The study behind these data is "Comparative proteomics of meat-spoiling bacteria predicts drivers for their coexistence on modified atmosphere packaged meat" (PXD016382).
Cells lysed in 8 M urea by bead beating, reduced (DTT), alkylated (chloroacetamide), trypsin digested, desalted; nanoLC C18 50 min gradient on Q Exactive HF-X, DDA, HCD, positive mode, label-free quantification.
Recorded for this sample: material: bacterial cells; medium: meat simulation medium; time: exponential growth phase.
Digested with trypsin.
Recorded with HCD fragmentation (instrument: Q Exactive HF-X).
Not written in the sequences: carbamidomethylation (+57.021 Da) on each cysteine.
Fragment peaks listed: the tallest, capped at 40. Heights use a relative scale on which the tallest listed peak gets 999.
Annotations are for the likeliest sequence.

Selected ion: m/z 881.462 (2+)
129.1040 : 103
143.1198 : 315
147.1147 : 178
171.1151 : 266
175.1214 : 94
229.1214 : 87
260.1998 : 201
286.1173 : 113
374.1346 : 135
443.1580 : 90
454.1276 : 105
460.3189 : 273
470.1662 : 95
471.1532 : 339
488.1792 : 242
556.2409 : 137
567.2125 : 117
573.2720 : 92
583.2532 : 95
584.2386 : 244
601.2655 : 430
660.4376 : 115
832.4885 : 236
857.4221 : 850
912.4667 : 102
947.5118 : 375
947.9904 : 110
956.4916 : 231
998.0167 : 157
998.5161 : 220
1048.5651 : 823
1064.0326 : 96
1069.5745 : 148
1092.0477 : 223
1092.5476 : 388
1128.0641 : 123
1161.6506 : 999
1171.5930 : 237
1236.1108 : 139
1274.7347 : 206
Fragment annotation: 147.1147 = y(1), 260.1998 = y(2), 460.3189 = y(4), 660.4376 = y(6), 832.4885 = y(8), 947.5118 = y(9), 1048.5651 = y(10), 1161.6506 = y(11), 1274.7347 = y(12), 374.1346 = b(4), 488.1792 = b(5), 601.2655 = b(6), 129.1040 = y(1)-H2O, 470.1662 = b(5)-H2O, 471.1532 = b(5)-NH3, 583.2532 = b(6)-H2O, 584.2386 = b(6)-NH3, 573.2720 = a(6), 286.1173 = int(NGN)
Potential peptides:
  DSNGNILTDGDTVTVIK - high, 99%
Formula: C73H124N20O30 | Cleavages seen: 10 of 16 | From protein: Protein YjdM (RAK27_14965, A0AAW9K8Z7) | Taxon: Carnobacterium maltaromaticum